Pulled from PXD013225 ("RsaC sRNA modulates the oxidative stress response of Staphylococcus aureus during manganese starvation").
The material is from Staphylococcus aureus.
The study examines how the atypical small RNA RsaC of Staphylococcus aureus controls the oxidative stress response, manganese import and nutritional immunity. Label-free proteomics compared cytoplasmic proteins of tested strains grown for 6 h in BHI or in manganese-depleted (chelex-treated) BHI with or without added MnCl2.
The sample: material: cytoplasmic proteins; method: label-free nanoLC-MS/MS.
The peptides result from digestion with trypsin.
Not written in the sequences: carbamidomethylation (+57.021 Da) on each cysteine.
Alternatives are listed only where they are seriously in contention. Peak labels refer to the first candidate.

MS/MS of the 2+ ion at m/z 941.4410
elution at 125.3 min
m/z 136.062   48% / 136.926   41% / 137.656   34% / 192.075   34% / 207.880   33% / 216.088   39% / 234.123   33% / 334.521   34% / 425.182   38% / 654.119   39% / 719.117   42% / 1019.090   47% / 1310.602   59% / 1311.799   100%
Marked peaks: b3 = 425.182; y11 = 1310.602
Best candidate: FYNFVEYGVDKDTER - 60%